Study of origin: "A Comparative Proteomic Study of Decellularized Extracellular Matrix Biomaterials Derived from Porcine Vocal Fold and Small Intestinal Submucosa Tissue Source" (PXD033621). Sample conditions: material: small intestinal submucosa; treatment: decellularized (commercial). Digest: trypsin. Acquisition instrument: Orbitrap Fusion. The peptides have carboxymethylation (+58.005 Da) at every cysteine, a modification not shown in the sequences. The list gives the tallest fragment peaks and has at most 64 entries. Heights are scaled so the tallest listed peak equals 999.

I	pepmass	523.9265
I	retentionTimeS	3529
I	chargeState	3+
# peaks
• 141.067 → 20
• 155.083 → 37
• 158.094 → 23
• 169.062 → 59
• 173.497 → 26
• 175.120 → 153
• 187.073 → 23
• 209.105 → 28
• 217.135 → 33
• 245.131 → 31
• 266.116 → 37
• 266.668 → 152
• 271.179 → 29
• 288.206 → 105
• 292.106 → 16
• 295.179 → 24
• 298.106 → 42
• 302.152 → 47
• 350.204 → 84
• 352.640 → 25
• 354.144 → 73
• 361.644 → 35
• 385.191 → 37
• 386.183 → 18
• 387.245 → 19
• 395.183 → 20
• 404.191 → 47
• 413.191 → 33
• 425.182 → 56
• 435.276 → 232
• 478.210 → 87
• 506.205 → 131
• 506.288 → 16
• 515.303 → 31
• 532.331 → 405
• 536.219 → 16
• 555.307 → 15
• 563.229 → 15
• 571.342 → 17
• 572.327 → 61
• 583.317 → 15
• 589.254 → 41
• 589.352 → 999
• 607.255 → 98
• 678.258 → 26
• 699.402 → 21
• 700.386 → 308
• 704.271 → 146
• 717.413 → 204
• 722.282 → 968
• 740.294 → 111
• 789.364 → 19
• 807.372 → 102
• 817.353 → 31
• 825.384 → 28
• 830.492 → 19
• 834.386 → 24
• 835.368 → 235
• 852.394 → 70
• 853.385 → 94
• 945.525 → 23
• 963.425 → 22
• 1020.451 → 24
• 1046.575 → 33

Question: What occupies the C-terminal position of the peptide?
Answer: Arginine, symbol R.

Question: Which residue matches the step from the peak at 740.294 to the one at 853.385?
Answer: The match is leucine or isoleucine (L/I): gap 113.091, residue mass 113.084.

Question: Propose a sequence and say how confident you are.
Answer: EGEAHTDIQGPFLR (almost certain)

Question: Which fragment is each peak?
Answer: 155.08 internal-GP | 158.09 y(1)-NH3 | 169.06 b(2)-H2O | 175.12 y(1) | 187.07 b(2) | 209.11 internal-AH | 217.14 internal-PF-CO | 245.13 internal-PF | 266.67 y(4)²⁺ | 271.18 y(2)-NH3 | 288.21 y(2) | 295.18 y(5)²⁺ | 298.11 b(3)-H2O | 302.15 internal-GPF | 354.14 internal-HTD | 361.64 b(7)-H2O²⁺ | 425.18 internal-AHTD | 435.28 y(3) | 506.21 b(5)-H2O | 515.30 y(4)-NH3 | 532.33 y(4) | 572.33 y(5)-NH3 | 583.32 y(10)-H2O²⁺ | 589.35 y(5) | 607.26 b(6)-H2O | 700.39 y(6)-NH3 | 717.41 y(6) | 722.28 b(7)-H2O | 740.29 b(7) | 825.38 a(8) | 830.49 y(7) | 835.37 b(8)-H2O | 853.39 b(8) | 945.53 y(8) | 963.43 b(9)-H2O | 1020.45 b(10)-H2O | 1046.58 y(9)

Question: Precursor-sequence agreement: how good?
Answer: m/z (calc) = 523.9267; error = -0.4 ppm.